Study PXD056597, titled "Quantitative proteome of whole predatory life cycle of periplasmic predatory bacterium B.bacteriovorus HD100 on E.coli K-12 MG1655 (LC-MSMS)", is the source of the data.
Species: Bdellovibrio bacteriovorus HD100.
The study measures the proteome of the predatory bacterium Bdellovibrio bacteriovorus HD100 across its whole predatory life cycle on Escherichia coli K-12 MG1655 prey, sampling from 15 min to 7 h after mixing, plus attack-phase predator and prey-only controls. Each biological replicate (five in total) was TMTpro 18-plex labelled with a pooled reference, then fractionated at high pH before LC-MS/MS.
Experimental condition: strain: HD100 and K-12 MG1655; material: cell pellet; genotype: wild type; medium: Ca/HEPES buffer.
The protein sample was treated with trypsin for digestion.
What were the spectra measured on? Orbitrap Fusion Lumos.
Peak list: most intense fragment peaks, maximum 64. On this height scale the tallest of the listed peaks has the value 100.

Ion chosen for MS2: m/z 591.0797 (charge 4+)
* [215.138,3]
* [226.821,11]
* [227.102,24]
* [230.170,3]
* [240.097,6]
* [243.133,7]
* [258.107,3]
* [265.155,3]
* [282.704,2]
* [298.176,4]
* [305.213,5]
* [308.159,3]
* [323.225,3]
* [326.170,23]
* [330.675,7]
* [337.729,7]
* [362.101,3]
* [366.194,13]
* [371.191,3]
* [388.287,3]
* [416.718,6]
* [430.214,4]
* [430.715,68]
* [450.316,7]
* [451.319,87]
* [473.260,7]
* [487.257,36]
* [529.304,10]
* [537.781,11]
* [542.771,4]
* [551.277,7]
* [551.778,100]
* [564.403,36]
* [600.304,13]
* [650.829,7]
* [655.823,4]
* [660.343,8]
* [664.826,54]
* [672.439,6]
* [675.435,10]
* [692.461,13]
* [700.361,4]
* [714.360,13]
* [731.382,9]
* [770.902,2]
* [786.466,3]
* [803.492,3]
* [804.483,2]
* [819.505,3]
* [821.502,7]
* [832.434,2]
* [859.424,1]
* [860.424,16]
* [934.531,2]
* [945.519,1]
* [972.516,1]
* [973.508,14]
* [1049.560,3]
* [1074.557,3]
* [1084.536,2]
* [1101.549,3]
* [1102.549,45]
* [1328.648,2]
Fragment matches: y1+ +K(tmtpro) = 451.319 | y2+ +I = 564.403 | y2++ = 282.704 | y3+ +Q = 692.461 | y4+ +E = 821.502 | b2+ +(tmtpro)-SH = 529.304 | b2++ = 265.155 | b3+ +M = 660.343 | b3++ = 330.675 | b4+ +A = 731.382 | b4++ = 366.194 | b5+ +E = 860.424 | b5++ = 430.715 | b6+ +L = 973.508 | b6++ = 487.257 | b7+ +E = 1102.549 | b7++ = 551.778 | b8++ +P = 600.304 | b9+ +E = 1328.648 | b9++ = 664.826 | b10++ +V = 714.360 | b11++ +L = 770.902 | y3-NH3+ = 675.435 | y4-H2O+ = 803.492 | y4-NH3+ = 804.483 | b7-H2O+ = 1084.536 | b7-H2O++ = 542.771 | b9-H2O++ = 655.823 | a5+ = 832.434 | a6+ = 945.519 | a7+ = 1074.557 | internal-EL-CO = 215.138 | internal-EP = 227.102 | internal-EQ-H2O = 240.097 | internal-EL = 243.133 | internal-EQ = 258.107 | internal-PEV-H2O = 308.159 | internal-PEV = 326.170 | internal-LEQ = 371.191 | intact tag = 305.213
ID: (tmtpro)-SHMAELEPEVLEQIK(tmtpro)
Probability: 99%
Other contenders: n/a
Modifications: a TMTpro tag on the N-terminus and a TMTpro tag on K15
Formula: C92[13C]14H175N21[15N]4O32S
Calculated mass: 2360.2907 Da
Organism: Bdellovibrio bacteriovorus
Precursor neutral mass: 2360.290 Da
Stretches of unproven order: S1-H2